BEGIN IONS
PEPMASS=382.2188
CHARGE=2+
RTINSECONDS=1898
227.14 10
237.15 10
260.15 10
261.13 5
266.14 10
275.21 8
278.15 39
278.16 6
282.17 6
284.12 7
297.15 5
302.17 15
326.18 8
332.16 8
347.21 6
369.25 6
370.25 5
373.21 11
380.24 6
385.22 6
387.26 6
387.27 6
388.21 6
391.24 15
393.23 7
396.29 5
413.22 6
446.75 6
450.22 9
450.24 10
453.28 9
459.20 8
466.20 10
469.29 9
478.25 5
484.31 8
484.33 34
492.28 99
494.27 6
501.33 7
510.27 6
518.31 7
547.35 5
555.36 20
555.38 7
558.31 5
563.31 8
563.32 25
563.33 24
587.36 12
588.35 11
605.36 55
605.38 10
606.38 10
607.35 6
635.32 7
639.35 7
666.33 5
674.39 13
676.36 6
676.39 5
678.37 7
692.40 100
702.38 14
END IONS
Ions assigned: {"278.15": "y(2)", "391.24": "y(3)", "492.28": "y(4)", "605.36": "y(5)", "692.40": "y(6)", "373.21": "b(4)", "261.13": "y(2)-NH3", "587.36": "y(5)-H2O", "588.35": "y(5)-NH3", "674.39": "y(6)-H2O", "302.17": "int(SLT)"}
Best candidate: ASLTLMK
Estimated confidence: high, 95%
Not ruled out: none
Modified residues: none
Elemental formula: C33H62N8O10S
Explained intensity: 45%
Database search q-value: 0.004
Taxon: Candidatus Lokiarchaeum
Precursor neutral mass: 762.423 Da
Order taken from the database: M6-K7

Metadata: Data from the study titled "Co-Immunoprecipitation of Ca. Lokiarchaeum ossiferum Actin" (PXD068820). Sampled organism(s): Candidatus Lokiarchaeum ossiferum. Sample details: material: formaldehyde-crosslinked cell lysate; treatment: IgG beads (control); extract: immunoprecipitation, on-bead digest. The proteins underwent trypsin digestion. Acquired on timsTOF HT.